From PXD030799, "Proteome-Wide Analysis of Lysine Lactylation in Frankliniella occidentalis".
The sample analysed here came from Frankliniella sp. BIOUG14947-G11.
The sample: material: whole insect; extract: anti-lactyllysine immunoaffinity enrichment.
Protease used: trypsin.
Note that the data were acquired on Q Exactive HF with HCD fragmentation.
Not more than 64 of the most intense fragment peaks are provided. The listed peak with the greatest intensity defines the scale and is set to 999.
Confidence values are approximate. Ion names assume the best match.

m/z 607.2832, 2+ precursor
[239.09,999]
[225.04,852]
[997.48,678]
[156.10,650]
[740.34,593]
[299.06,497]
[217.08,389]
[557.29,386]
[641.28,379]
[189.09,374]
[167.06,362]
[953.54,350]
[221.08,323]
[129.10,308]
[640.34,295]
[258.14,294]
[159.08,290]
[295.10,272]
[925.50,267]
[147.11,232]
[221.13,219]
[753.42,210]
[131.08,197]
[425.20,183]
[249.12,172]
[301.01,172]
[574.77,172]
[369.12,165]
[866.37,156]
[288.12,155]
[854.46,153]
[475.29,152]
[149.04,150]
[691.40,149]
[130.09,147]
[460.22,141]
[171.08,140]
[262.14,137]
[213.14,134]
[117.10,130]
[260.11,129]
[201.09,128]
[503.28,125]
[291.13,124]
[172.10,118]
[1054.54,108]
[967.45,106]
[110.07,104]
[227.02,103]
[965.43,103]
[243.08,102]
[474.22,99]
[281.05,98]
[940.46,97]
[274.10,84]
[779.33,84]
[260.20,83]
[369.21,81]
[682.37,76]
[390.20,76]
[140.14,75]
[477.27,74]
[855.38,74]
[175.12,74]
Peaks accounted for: 147.11 (y(1)), 262.14 (y(2)), 425.20 (y(3)), 641.28 (y(5)), 740.34 (y(6)), 940.46 (y(7)), 997.48 (y(8)), 217.08 (b(2)), 274.10 (b(3)), 474.22 (b(4)), 129.10 (y(1)-H2O), 130.09 (y(1)-NH3), 189.09 (a(2))
Candidates:
#1 SEGK[Lactyl]VTDYDK [probable, 90%]
Modified residues: lactylation on K4
Molecular formula: C51H80N12O22
Theoretical neutral mass: 1212.5510 Da
Precursor mass error: +0.7 ppm
Intensity explained: 26%
Cleavages seen: 7 of 9